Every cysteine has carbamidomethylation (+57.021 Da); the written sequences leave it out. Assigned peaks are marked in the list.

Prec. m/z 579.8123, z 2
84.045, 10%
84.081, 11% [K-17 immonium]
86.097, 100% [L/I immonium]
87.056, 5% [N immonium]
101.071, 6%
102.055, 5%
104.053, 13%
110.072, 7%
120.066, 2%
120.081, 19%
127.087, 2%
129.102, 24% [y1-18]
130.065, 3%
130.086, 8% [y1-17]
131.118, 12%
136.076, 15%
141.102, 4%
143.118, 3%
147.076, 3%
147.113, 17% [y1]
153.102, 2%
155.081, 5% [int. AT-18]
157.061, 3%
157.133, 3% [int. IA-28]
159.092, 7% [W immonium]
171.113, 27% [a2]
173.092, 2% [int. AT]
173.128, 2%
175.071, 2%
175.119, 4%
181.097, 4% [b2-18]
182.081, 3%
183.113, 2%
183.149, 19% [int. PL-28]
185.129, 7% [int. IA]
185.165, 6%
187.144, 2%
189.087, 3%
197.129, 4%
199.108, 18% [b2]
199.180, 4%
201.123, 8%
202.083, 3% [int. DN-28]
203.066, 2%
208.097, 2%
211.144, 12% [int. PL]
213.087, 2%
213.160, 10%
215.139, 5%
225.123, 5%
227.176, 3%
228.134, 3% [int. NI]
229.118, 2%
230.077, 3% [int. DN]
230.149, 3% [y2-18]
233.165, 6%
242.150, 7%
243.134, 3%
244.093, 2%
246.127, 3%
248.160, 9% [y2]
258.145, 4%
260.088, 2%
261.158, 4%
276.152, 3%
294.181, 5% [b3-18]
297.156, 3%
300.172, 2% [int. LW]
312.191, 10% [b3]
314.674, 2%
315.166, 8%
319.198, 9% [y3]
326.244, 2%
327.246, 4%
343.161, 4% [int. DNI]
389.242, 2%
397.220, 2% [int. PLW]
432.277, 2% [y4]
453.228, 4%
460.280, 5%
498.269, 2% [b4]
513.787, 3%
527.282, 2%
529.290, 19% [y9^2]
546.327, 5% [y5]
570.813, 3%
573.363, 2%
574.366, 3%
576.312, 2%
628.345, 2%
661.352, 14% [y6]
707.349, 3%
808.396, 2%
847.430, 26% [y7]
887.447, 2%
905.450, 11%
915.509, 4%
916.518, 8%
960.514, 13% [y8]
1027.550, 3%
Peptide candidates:
1. TPLWDNIATK: 99%
Modified residues: none
Calculated monoisotopic mass: 1157.6081 Da
Error: +1.7 ppm
Intensity explained: 58%
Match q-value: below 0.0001
Order taken from the database: none

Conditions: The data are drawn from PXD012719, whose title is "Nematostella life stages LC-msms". The biological source of the sample is Nematostella vectensis. The protein sample was treated with trypsin for digestion. MS instrument: Q Exactive | fragmentation: HCD.